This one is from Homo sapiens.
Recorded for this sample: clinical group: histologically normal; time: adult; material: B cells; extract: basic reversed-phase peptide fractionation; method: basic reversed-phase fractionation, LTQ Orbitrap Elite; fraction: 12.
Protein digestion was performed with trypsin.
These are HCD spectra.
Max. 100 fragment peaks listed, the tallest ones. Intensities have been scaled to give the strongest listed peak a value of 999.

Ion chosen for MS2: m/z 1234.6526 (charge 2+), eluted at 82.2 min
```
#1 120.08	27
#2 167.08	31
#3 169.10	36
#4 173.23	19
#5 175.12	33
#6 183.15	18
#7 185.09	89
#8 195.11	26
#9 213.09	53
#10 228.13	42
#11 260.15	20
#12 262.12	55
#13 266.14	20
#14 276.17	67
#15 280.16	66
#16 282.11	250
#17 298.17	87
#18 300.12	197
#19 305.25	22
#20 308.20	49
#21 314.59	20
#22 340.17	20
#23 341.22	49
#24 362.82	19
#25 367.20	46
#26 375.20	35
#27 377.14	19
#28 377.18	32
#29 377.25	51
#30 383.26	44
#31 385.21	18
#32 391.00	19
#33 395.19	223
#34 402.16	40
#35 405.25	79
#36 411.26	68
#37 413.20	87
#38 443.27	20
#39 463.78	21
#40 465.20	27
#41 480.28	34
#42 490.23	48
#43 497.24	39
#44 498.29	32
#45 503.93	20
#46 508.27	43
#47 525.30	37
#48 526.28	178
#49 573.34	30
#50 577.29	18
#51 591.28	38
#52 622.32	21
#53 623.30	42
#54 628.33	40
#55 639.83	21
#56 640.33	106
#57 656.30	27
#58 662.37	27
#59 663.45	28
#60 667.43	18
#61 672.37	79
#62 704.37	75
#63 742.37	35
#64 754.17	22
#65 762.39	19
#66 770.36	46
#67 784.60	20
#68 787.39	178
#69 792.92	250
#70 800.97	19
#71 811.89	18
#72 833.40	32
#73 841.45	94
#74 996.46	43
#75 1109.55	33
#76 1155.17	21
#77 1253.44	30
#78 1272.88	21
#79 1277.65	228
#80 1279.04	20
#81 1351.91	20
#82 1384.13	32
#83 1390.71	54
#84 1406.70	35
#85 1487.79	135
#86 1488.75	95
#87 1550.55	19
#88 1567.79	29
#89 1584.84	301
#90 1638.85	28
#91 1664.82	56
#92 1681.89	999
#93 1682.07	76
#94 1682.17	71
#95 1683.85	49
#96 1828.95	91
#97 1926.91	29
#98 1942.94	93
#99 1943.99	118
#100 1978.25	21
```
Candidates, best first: {"DPSLLNFPPPLPALYELWETR": "very strong"}
PTMs: none; Chemical formula: C118H174N26O32; Theoretical neutral mass: 2467.2787 Da; Bond coverage: 15 of 20; Source protein: Delta(14)-sterol reductase LBR (LBR, Q14739); Location: 237-257; Protein's organism: Homo sapiens; Observed mass: 2467.291 Da
Peak identities:
120.08 immonium F
169.10 PA internal
175.12 y1
185.09 a2
195.11 PP internal
213.09 b2
228.13 LN internal
262.12 NF internal
276.17 y2
280.16 PSL-18 internal
282.11 b3-18
298.17 PSL internal
300.12 b3
308.20 PPL internal
341.22 LLN internal
375.20 LNF internal
385.21 a4
395.19 b4-18
405.25 PPPL internal
411.26 PSLL internal
413.20 b4
498.29 a5
508.27 b5-18
525.30 PSLLN internal
526.28 b5
573.34 PPPLPA internal
591.28 y4
622.32 b6-18
623.30 b6-17
640.33 b6
672.37 PSLLNF internal
704.37 y5
770.36 b7-17
787.39 b7
792.92 y13^2+
833.40 y6
841.45 y14^2+
1109.55 y8
1277.65 y10
1487.79 y12
1567.79 y13-17
1584.84 y13
1681.89 y14
1828.95 y15